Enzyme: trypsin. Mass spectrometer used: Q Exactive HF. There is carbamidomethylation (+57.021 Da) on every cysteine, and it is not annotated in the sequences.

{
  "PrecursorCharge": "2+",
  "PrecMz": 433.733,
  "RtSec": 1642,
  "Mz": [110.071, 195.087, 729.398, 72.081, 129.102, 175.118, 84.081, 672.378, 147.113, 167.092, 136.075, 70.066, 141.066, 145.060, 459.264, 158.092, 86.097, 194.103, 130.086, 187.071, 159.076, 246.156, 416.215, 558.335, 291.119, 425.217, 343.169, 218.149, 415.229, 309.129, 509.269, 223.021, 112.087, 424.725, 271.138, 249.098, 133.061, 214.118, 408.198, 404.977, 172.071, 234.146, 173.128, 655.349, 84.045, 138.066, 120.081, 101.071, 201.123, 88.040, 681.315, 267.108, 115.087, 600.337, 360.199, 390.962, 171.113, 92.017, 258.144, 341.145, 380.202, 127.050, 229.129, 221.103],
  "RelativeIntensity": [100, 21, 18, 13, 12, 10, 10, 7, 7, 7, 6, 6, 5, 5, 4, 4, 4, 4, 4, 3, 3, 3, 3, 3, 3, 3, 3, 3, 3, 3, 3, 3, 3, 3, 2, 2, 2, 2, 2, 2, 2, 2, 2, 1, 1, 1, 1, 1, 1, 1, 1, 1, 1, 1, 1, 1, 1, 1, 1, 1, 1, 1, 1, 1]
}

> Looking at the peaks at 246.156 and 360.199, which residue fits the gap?
Subtraction gives 114.043, which matches the residue mass of asparagine (N) (114.043).

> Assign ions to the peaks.
175.118 y1
246.156 y2
360.199 y3
459.264 y4
558.335 y5
672.378 y6
729.398 y7
195.087 b2
309.129 b3
408.198 b4
158.092 y1-NH3
229.129 y2-NH3
343.169 y3-NH3
655.349 y6-NH3
291.119 b3-H2O
167.092 a2
380.202 a4
424.725 p-H2O 2+
425.217 p-NH3 2+
172.071 GN internal
214.118 NV internal
271.138 GNV internal
72.081 immonium V
110.071 immonium H
112.087 immonium R-NH3

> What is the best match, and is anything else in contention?
HGNVVNAR (99%)

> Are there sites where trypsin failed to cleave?
Count: 0.

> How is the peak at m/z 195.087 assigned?
Peak at m/z 195.087, assigned b2: the first 2 residues (HG), charge 1+.

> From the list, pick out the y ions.
y1, y2, y3, y4, y5, y6 and y7.